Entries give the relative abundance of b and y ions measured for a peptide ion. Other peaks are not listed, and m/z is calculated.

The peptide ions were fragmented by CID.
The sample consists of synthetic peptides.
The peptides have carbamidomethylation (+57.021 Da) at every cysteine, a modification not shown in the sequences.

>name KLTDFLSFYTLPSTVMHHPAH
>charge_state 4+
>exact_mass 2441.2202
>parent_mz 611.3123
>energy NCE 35
1614.8414, int 1 [b14]
1329.7089, int 1 [b11]
1327.6576, int 1 [y12]
1216.6249, int 1 [b10]
1157.5699, int 1 [y20++]
1115.5771, int 3 [b9]
1113.5259, int 1 [y10]
1108.5641, int 1 [b19++]
1050.5040, int 2 [y18++]
1016.4731, int 1 [y9]
991.5082, int 1 [b17++]
952.5139, int 10 [b8]
929.4410, int 3 [y8]
919.4564, int 2 [y16++]
862.9143, int 12 [y15++]
857.4586, int 4 [b15++]
828.3934, int 55 [y7]
819.3983, int 27 [y14++]
805.4454, int 13 [b7]
772.0490, int 15 [y20+++]
763.0575, int 10 [b20+++]
757.4005, int 16 [b13++]
745.8641, int 97 [y13++]
739.3785, int 5 [b19+++]
734.3543, int 8 [y19+++]
729.3250, int 5 [y6]
718.4134, int 12 [b6]
665.3581, int 31 [b11++]
664.3324, int 64 [y12++]
662.3295, int 13 [y17+++]
661.3412, int 4 [b17+++]
613.3066, int 1 [y16+++]
605.3293, int 1 [b5]
598.2845, int 37 [y5]
575.6119, int 17 [y15+++]
558.2922, int 34 [b9++]
557.2665, int 100 [y10++]
546.6013, int 24 [y14+++]
476.7606, int 10 [b8++]
465.2242, int 4 [y8++]
461.2256, int 3 [y4]
458.2609, int 5 [b4]
443.2240, int 7 [y12+++]
414.7003, int 3 [y7++]
409.5415, int 6 [y11+++]
403.2263, int 7 [b7++]
371.8468, int 10 [y10+++]
365.1661, int 2 [y6++]
359.7103, int 5 [b6++]
343.2340, int 3 [b3]
339.4959, int 2 [y9+++]
324.1666, int 7 [y3]
303.1683, int 1 [b5++]
276.8026, int 1 [y7+++]
243.7798, int 1 [y6+++]
242.1863, int 4 [b2]
231.1164, int 1 [y4++]
227.1139, int 3 [y2]
200.0997, int 1 [y5+++]

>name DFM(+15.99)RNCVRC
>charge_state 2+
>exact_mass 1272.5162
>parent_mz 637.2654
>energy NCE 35
1158.4965, int 1 [y8]
1095.4823, int 1 [b8]
1011.4281, int 1 [y7]
939.3812, int 3 [b7]
864.3927, int 4 [y6]
840.3127, int 2 [b6]
708.2916, int 10 [y5]
680.2820, int 3 [b5]
594.2487, int 12 [y4]
579.7519, int 100 [y8++]
566.2391, int 5 [b4]
548.2448, int 56 [b8++]
506.2177, int 3 [y7++]
470.1942, int 1 [b7++]
434.2180, int 3 [y3]
432.7000, int 4 [y6++]
420.6600, int 1 [b6++]
410.1380, int 1 [b3]
335.1496, int 3 [y2]
263.1026, int 2 [b2]
179.0485, int 1 [y1]

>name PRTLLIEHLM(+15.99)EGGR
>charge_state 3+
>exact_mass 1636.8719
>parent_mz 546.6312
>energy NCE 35
1073.6466, int 1 [b9]
1057.5095, int 1 [y9]
960.5625, int 8 [b8]
944.4254, int 6 [y8]
823.5036, int 49 [b7]
815.3829, int 11 [y7]
770.9169, int 4 [y13++]
732.3874, int 5 [b13++]
703.8766, int 4 [b12++]
694.4610, int 22 [b6]
692.8663, int 12 [y12++]
678.3239, int 45 [y6]
675.3659, int 18 [b11++]
642.3425, int 2 [y11++]
610.8446, int 14 [b10++]
581.3770, int 19 [b5]
565.2399, int 39 [y5]
537.3269, int 97 [b9++]
529.2584, int 20 [y9++]
480.7849, int 100 [b8++]
472.7164, int 6 [y8++]
468.2929, int 7 [b4]
418.2045, int 19 [y4]
412.2554, int 4 [b7++]
408.1951, int 26 [y7++]
355.2088, int 1 [b3]
339.6656, int 8 [y6++]
291.1921, int 1 [b5++]
289.1619, int 15 [y3]
283.1236, int 1 [y5++]
254.1611, int 4 [b2]
232.1404, int 1 [y2]
178.1080, int 1 [b3++]
175.1190, int 2 [y1]

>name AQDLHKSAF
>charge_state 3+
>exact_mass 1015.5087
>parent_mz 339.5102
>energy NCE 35
702.3933, int 1 [y6]
589.3093, int 3 [y5]
565.2729, int 1 [b5]
473.2431, int 50 [y8++]
452.2504, int 8 [y4]
428.2140, int 1 [b4]
426.2221, int 17 [b8++]
409.2138, int 92 [y7++]
390.7036, int 3 [b7++]
351.7003, int 100 [y6++]
347.1876, int 1 [b6++]
324.1554, int 18 [y3]
315.1299, int 40 [b3]
295.1583, int 18 [y5++]
283.1401, int 6 [b5++]
237.1234, int 2 [y2]
200.1030, int 16 [b2]
166.0863, int 24 [y1]

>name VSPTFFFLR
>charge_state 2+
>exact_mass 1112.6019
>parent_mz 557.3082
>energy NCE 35
1014.5407, int 1 [y8]
939.4974, int 1 [b8]
927.5087, int 10 [y7]
830.4559, int 1 [y6]
826.4134, int 1 [b7]
729.4083, int 2 [y5]
679.3450, int 1 [b6]
582.3398, int 3 [y4]
532.2766, int 2 [b5]
507.7740, int 3 [y8++]
464.2580, int 100 [y7++]
435.2714, int 1 [y3]
385.2082, int 1 [b4]
288.2030, int 1 [y2]
284.1605, int 1 [b3]
187.1077, int 2 [b2]
175.1190, int 1 [y1]